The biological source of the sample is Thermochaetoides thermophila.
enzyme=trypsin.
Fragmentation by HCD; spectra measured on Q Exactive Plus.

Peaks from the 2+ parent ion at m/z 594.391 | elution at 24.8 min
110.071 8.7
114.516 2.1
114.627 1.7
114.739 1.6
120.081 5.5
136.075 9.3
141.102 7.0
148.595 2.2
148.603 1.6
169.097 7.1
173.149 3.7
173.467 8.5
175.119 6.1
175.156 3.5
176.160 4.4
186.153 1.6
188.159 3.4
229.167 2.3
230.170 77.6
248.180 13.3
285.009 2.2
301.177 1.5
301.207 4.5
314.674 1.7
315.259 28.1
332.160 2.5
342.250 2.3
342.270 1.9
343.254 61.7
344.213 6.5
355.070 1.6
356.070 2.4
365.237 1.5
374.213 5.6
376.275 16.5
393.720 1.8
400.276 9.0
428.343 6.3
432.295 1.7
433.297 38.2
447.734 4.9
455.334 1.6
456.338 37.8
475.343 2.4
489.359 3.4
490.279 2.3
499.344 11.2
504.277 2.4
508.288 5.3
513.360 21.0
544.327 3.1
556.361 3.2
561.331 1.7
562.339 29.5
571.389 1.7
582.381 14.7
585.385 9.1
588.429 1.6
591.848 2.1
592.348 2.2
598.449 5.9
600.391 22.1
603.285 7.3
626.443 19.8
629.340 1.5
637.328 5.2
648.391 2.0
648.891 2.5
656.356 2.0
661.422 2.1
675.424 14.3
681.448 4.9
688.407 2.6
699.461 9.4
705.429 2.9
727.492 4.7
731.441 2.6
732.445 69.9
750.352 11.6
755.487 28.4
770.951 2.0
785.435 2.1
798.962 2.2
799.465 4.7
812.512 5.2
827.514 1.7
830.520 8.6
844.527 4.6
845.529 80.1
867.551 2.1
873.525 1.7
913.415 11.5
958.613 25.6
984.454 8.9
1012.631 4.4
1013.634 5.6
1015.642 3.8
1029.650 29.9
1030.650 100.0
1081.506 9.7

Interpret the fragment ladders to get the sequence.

For the precursor at m/z 594.391 in charge state 2+, the neutral mass is 1186.767 Da.

For the y series, read from the C-terminus and start from water plus a proton (19.018):
y1 376.275: +357.257 = K(+229.16)
y2 433.297: +57.022 = G
y3 562.339: +129.042 = E
y4 675.424: +113.085 = L/I
y5 732.445: +57.021 = G
y6 845.529: +113.084 = L/I
Final y -> MH+: 342.25 = L/I with the terminal +229.16

The b-ion series, read from the N-terminus, with a start of 1.007 (one proton):
b1 343.254: +342.247 = L/I with the terminal +229.16
b2 456.338: +113.084 = L/I
b3 513.360: +57.022 = G
b4 626.443: +113.083 = L/I
b5 755.487: +129.044 = E
b6 812.512: +57.025 = G
(MH+ - H2O) less the final b ion: 357.25 = K(+229.16)

The peptide matched here is [TMT6plex]-LLGLEGK[TMT6plex]; its mass is calculated as 1186.769 Da. Note that the steps do not separate L from I.

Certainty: 0.99
Ion assignments: 230.170 [tag ion], 315.259 [a1], 343.254 [b1], 376.275 [y1], 428.343 [a2], 433.297 [y2], 456.338 [b2], 513.360 [b3], 544.327 [y3-H2O], 562.339 [y3], 585.385 [precursor-H2O^2], 598.449 [a4], 626.443 [b4], 675.424 [y4], 727.492 [a5], 732.445 [y5], 755.487 [b5], 812.512 [b6], 827.514 [y6-H2O], 845.529 [y6]